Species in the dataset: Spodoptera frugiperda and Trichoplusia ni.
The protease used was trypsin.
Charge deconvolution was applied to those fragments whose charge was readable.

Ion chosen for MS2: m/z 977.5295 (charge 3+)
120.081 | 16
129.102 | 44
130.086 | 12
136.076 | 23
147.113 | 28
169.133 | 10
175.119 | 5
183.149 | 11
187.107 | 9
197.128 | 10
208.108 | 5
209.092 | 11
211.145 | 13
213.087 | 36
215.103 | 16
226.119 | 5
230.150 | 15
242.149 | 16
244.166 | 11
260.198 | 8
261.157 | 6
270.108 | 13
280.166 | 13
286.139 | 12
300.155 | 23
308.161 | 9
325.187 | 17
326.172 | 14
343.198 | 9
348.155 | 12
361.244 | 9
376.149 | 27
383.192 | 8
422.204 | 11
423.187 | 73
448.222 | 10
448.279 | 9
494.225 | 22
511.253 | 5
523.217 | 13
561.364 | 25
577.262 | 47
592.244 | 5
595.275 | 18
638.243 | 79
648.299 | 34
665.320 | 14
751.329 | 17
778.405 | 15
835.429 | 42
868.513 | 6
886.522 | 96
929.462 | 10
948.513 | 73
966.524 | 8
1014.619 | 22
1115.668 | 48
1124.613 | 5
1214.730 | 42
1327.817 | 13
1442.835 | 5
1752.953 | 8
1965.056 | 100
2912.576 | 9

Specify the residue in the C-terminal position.
K = lysine.

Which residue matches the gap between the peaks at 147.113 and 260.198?
The interval measures 113.085 and matches leucine or isoleucine (L/I), residue mass 113.084.

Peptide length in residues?
Residue count: 27.

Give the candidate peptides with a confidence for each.
QPVDATALGIPDYFDIVTKPIDLSTIK (very high, 99%)

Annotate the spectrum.
147.113 y1 +K
260.198 y2 +I
361.244 y3 +T
448.279 y4 +S
561.364 y5 +L
886.522 y8 +PID
1014.619 y9 +K
1115.668 y10 +T
1214.730 y11 +V
1327.817 y12 +I
1442.835 y13 +D
1965.056 y17
226.119 b2 +QP
325.187 b3 +V
511.253 b5 +DA
966.524 b10
129.102 y1-H2O
130.086 y1-NH3
868.513 y8-H2O
208.108 b2-H2O
209.092 b2-NH3
308.161 b3-NH3
422.204 b4-H2O
423.187 b4-NH3
494.225 b5-NH3
595.275 b6-NH3
665.320 b7-H2O
778.405 b8-H2O
835.429 b9-H2O
948.513 b10-H2O
169.133 int. PV-CO
183.149 int. IP-CO
187.107 int. VD-CO
197.128 int. PV
211.145 int. IP
213.087 int. PD
215.103 int. VD
230.150 int. TK
242.149 int. ALG
286.139 int. VDA
326.172 int. IPD
343.198 int. TALG
376.149 int. PDY
383.192 int. PVDA
523.217 int. PDYF
638.243 int. PDYFD
751.329 int. PDYFDI
120.081 immonium F
136.076 immonium Y

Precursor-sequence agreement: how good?
Referenced to the computed m/z of 977.5302, the error is -0.7 ppm.

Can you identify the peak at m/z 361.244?
The peak at m/z 361.244 comes from y3, that is, the last 3 residues (TIK), charge 1+.

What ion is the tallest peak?
Peak m/z 1965.056 -> y17: the last 17 residues (PDYFDIVTKPIDLSTIK), charge 1+.

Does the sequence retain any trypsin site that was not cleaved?
Zero.